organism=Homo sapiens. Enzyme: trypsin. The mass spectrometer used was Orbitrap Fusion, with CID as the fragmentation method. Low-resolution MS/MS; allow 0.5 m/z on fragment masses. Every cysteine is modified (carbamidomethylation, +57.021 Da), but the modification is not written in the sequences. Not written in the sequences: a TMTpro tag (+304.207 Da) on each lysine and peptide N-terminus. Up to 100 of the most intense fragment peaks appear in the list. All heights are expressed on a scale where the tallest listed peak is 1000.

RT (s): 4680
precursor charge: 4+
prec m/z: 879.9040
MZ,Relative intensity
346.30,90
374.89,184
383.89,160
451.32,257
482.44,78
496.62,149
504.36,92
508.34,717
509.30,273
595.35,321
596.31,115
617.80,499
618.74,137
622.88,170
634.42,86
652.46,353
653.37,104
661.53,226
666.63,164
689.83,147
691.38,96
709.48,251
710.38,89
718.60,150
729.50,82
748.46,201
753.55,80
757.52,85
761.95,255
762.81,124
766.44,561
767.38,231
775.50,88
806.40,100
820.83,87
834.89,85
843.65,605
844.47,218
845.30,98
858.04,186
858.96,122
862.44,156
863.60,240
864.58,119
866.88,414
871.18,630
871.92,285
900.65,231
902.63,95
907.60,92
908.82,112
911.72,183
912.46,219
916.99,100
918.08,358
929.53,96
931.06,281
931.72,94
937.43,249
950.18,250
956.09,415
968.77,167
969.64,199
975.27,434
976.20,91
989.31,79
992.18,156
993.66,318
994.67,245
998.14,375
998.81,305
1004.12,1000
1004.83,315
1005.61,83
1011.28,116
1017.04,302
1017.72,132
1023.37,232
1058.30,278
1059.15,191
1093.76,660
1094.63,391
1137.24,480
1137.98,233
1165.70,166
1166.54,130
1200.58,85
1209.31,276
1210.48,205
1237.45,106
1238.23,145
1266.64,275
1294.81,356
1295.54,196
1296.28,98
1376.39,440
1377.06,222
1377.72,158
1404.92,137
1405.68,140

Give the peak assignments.
ion	m/z
y6^2	383.89
y1	451.32
y2	508.34
y2 iso1	509.30
y3	595.35
y3 iso1	596.31
b11^2	617.80
y4-18	634.42
y4	652.46
y4 iso1	653.37
b12^2	661.53
b13^2	689.83
y5-18	691.38
y5	709.48
y5 iso1	710.38
b14^2	718.60
y6-18	748.46
b15^2	761.95
y6	766.44
y6 iso1	767.38
b16^2	843.65
b17^2	871.92
b18^2	900.65
y7-17	912.46
y7	929.53
b20^2	993.66
y20^2	998.14
b21^2	1058.30
b22^2	1093.76
b23^2	1137.24
b24^2	1165.70
b25^2	1209.31
b26^2	1237.45
b28^2	1294.81
b29^2	1376.39
b30^2	1404.92

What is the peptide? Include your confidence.
SHGGGSGFGGESGGSYGGGEEASGSGGGYGGGSGK
Confidence in the match: firm

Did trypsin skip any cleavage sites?
Zero.

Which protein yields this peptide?
Keratin, type I cytoskeletal 9 (KRT9, P35527), residues 585 to 619.